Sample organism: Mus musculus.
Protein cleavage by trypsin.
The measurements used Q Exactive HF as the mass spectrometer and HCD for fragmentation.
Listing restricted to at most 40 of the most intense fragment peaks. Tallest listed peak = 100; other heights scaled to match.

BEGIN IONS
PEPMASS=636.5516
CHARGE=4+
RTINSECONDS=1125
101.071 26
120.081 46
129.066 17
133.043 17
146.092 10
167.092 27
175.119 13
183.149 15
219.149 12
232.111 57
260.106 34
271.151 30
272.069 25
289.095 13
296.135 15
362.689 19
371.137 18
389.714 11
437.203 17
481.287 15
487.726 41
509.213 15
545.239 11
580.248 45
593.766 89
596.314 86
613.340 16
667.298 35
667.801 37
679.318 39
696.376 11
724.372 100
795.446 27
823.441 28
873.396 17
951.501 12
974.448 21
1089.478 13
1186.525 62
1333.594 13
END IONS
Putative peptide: GGRPLDQVQC[Carbamidomethyl]VFPDTH[Carbamidomethyl]VAC[Carbamidomethyl]SSR [probable, 90%]
Mods: carbamidomethylation on C10, carbamidomethylation on H16 and carbamidomethylation on C19 | Elemental formula: C105H167N35O35S2 | Matched intensity: 87% | Cleavages seen: 15 of 21 | From protein: NACHT, LRR and PYD domains-containing protein 3 (Nlrp3, Q8R4B8) | Precursor neutral mass: 2542.177 Da | Order not fixed by the main ion series: G1-R3, P4-L5, C10-V11, C19-S21
Marked peaks: [(175.119, "y1"), (509.213, "y4"), (580.248, "y5"), (679.318, "y6"), (873.396, "y7"), (437.203, "y7++"), (974.448, "y8"), (487.726, "y8++"), (1089.478, "y9"), (545.239, "y9++"), (1186.525, "y10"), (593.766, "y10++"), (1333.594, "y11"), (667.298, "y11++"), (271.151, "b3"), (481.287, "b5"), (596.314, "b6"), (724.372, "b7"), (362.689, "b7++"), (823.441, "b8"), (951.501, "b9"), (696.376, "a7"), (795.446, "a8"), (232.111, "C[Carbamidomethyl]V-CO internal"), (260.106, "C[Carbamidomethyl]V internal"), (289.095, "QC[Carbamidomethyl] internal"), (296.135, "TH[Carbamidomethyl] internal"), (101.071, "immonium Q"), (120.081, "immonium F"), (133.043, "immonium C(cam)"), (667.801, "y11++ isotope")]